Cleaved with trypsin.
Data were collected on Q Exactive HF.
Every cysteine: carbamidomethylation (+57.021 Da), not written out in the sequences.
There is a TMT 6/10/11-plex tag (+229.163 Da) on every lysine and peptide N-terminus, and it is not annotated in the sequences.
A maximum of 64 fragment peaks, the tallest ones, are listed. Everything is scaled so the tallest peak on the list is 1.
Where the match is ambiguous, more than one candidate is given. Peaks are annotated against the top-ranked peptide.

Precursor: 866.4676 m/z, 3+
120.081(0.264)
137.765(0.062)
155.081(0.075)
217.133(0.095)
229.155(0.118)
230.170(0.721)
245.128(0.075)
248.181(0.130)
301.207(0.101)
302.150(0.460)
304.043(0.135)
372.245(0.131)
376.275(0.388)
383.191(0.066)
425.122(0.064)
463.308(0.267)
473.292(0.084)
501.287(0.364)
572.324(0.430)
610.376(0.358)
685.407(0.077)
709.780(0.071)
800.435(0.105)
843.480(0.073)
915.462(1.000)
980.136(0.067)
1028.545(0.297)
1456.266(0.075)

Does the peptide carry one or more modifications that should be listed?
No modifications to list.

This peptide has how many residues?
21 residues long.

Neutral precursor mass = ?
Take the m/z, subtract 1.00728, multiply what remains by 3, and you get 2596.381 Da.

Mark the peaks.
mz,ion
120.081,imm(F)
217.133,internal-PF-CO
230.170,whole tag
245.128,internal-PF
301.207,b1
302.150,internal-PFG
372.245,b2
376.275,y1
463.308,y2
473.292,a3
501.287,b3
572.324,b4
610.376,y3
685.407,b5
800.435,b6
915.462,b7
1028.545,b8

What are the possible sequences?
AAEAIDDIPFGITSNSGVFSK
P(correct): 99%

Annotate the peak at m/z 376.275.
m/z 376.275: y1, the last residue (K), charge 1+.